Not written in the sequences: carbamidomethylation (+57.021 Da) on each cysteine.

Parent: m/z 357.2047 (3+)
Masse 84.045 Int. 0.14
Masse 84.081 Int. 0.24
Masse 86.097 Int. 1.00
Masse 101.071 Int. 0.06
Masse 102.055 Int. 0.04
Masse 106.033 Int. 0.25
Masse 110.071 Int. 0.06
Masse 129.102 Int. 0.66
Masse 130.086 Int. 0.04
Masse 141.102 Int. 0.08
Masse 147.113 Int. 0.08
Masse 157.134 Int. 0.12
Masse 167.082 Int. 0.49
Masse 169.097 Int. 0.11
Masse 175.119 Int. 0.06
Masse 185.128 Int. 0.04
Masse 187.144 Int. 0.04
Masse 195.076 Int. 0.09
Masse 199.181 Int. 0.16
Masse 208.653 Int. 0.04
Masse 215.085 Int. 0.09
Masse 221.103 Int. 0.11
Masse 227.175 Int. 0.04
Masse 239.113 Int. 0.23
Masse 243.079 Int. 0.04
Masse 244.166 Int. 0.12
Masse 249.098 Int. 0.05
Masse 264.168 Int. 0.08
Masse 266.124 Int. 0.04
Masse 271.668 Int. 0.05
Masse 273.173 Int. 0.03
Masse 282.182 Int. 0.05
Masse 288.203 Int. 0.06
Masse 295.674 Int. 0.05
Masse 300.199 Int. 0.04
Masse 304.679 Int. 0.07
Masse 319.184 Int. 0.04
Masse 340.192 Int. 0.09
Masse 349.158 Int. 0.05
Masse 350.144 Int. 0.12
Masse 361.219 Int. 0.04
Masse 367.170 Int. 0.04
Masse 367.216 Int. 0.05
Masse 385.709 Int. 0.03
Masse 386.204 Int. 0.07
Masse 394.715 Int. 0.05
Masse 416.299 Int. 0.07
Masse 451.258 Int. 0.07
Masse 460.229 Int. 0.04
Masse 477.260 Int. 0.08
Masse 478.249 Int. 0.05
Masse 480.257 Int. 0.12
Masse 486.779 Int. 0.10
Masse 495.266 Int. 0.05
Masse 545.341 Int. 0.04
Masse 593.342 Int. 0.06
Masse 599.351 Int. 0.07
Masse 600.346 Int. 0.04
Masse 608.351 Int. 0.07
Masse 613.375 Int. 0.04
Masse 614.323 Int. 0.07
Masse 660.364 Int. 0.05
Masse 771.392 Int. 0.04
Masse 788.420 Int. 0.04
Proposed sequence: PALQDELRK (0.99)
Mods: none | Calculated mass: 1068.5928 Da | Intensity explained: 48% | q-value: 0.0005 | From protein: Fructose-bisphosphate aldolase (PSYICH_LOCUS3347, A0A9P0G9X2) | Residues: 10-18
Matched peaks: 84.045 imm E-H2O, 84.081 imm K-NH3, 86.097 imm L/I, 101.071 imm Q, 102.055 imm E, 129.102 y(1)-H2O, 130.086 y(1)-NH3, 141.102 a(2), 147.113 y(1), 169.097 b(2), 208.653 y(3)²⁺, 264.168 b(3)-H2O, 273.173 y(4)²⁺, 282.182 b(3), 385.709 y(6)-H2O²⁺, 386.204 y(6)-NH3²⁺, 394.715 y(6)²⁺, 416.299 y(3), 451.258 y(7)²⁺, 486.779 y(8)²⁺, 545.341 y(4), 660.364 y(5), 771.392 y(6)-NH3, 788.420 y(6)

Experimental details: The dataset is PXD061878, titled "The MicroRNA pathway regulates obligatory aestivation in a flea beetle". Source species: Psylliodes chrysocephalus. The digest was prepared with trypsin. The spectra come from Q Exactive, and fragmentation was by HCD.